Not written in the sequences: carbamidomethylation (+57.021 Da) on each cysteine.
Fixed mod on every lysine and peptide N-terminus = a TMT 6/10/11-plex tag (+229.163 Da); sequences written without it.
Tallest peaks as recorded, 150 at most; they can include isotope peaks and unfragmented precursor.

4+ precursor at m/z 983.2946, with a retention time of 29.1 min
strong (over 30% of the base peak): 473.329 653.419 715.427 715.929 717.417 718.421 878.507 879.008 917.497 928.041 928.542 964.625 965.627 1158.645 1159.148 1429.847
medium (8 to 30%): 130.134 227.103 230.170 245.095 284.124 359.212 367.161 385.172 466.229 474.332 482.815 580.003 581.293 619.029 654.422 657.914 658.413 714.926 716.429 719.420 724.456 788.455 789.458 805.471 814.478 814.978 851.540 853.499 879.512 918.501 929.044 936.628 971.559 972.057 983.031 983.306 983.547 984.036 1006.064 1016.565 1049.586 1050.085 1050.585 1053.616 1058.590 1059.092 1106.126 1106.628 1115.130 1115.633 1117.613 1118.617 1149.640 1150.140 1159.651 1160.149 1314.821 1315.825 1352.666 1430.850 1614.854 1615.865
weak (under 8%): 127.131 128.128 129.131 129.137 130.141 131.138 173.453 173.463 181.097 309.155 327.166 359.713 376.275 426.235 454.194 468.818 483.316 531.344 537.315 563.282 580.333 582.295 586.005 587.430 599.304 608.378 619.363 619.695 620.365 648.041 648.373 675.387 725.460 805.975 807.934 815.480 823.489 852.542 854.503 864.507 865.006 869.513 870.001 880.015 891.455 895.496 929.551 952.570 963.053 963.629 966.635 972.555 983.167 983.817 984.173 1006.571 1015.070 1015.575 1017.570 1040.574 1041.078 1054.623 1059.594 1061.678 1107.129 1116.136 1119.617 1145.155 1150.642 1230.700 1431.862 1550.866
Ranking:
1. KYTLPPGVDPTQVSSSLSPEGTLTVEAPM(ox)PK, 99%
PTMs: oxidation on M29 | Formula: C167[13C]12H292N37[15N]3O55S | Monoisotopic mass: 3929.1316 Da | Error: +4.5 ppm | Intensity explained: 87% | Protein: Heat shock protein beta-1 (HSPB1, P04792) | Residues: 141-171 | Organism: Homo sapiens | Neutral mass: 3929.149 Da | Stretches of unproven order: Y2-T3, P6-G7, P10-T11, P19-T22
Fragment assignments: 127.131 -> reporter, 128.128 -> reporter, 129.131 -> reporter, 129.137 -> reporter, 130.134 -> reporter, 130.141 -> reporter, 131.138 -> reporter, 227.103 -> internal-PE, 230.170 -> tag ion, 245.095 -> internal-PM(ox), 284.124 -> internal-PEG, 309.155 -> internal-PTQ-18, 327.166 -> internal-PTQ, 359.212 -> y4(2+), 359.713 -> y4(2+)+i, 376.275 -> y1, 385.172 -> internal-PEGT, 426.235 -> internal-PTQV, 466.229 -> internal-PPGVD, 473.329 -> y2, 474.332 -> y2+i, 482.815 -> b4(2+), 483.316 -> b4(2+)+i, 531.344 -> b5(2+), 563.282 -> internal-PPGVDP, 587.430 -> b1, 599.304 -> internal-PEGTLT, 608.378 -> b7(2+), 620.365 -> y3, 653.419 -> y4-64, 654.422 -> y4-64+i, 657.914 -> b8(2+), 658.413 -> b8(2+)+i, 715.427 -> b9(2+), 715.929 -> b9(2+)+i, 716.429 -> b9(2+)+2i, 717.417 -> y4, 718.421 -> y4+i, 719.420 -> y4+2i, 724.456 -> y5-64, 725.460 -> y5-64+i, 788.455 -> y5, 789.458 -> y5+i, 805.471 -> b11-18(2+), 805.975 -> b11-18(2+)+i, 807.934 -> y13(2+), 814.478 -> b11(2+), 814.978 -> b11(2+)+i, 815.480 -> b11(2+)+2i, 851.540 -> b3, 852.542 -> b3+i, 853.499 -> y6-64, 854.503 -> y6-64+i, 870.001 -> b12-17(2+), 878.507 -> b12(2+), 879.008 -> b12(2+)+i, 879.512 -> b12(2+)+2i, 880.015 -> b12(2+)+3i, 917.497 -> y6, 918.501 -> y6+i, 928.041 -> b13(2+), 928.542 -> b13(2+)+i, 929.044 -> b13(2+)+2i, 929.551 -> b13(2+)+3i, 936.628 -> a4, 952.570 -> y7-64, 964.625 -> b4, 965.627 -> b4+i, 966.635 -> b4+2i, 971.559 -> b14(2+), 972.057 -> b14(2+)+i, 972.555 -> b14(2+)+2i, 1006.064 -> b15-18(2+), 1006.571 -> b15-18(2+)+i, 1015.070 -> b15(2+), 1015.575 -> b15(2+)+i, 1016.565 -> y7, 1017.570 -> y7+i, 1049.586 -> b16-18(2+), 1050.085 -> b16-18(2+)+i, 1050.585 -> b16-18(2+)+2i, 1053.616 -> y8-64, 1054.623 -> y8-64+i, 1058.590 -> b16(2+), 1059.092 -> b16(2+)+i, 1059.594 -> b16(2+)+2i, 1061.678 -> b5, 1106.126 -> b17-18(2+), 1106.628 -> b17-18(2+)+i, 1107.129 -> b17-18(2+)+2i, 1115.130 -> b17(2+), 1115.633 -> b17(2+)+i, 1116.136 -> b17(2+)+2i, 1117.613 -> y8, 1118.617 -> y8+i, 1119.617 -> y8+2i, 1149.640 -> b18-18(2+), 1150.140 -> b18-18(2+)+i, 1150.642 -> b18-18(2+)+2i, 1158.645 -> b18(2+), 1159.148 -> b18(2+)+i, 1159.651 -> b18(2+)+2i, 1160.149 -> b18(2+)+3i, 1230.700 -> y9, 1314.821 -> b8, 1315.825 -> b8+i, 1429.847 -> b9, 1430.850 -> b9+i, 1431.862 -> b9+2i, 1550.866 -> y13-64, 1614.854 -> y13, 1615.865 -> y13+i

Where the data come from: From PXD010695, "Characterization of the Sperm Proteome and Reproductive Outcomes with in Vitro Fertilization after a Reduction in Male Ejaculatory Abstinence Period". Taxonomy: Homo sapiens. Sample conditions: material: sperm from semen; clinical group: normal. Digestion: trypsin. Run on Orbitrap Fusion, fragmented with HCD.